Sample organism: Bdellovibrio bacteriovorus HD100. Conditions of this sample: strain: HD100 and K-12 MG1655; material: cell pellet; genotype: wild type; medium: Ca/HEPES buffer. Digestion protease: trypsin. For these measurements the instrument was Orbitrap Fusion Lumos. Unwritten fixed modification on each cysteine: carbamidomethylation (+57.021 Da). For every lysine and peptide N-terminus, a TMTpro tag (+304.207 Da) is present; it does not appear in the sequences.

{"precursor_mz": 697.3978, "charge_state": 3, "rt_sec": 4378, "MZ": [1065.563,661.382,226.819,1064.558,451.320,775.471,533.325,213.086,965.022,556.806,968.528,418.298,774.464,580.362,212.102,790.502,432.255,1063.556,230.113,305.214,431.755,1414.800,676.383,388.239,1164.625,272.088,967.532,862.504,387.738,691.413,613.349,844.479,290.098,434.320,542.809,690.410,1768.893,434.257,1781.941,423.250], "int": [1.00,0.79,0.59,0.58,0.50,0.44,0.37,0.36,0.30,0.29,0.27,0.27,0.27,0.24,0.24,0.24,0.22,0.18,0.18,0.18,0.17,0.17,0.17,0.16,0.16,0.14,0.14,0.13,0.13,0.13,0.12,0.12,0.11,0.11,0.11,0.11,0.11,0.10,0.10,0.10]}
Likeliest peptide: ELEPAFLSEYRK
Confidence: very likely
Molecular formula: C84[13C]14H154N18[15N]4O27 | Precursor mass error: +0.5 ppm | Matched intensity: 12% | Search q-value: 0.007 | Observed mass: 2089.172 Da | Stretches of unproven order: L2-E3, P4-A5, F6-R11
Assignments: 451.32 is y1, 305.21 is cleaved tag, 1414.80 is y9, 676.38 is b3, 844.48 is b5, 434.26 is b1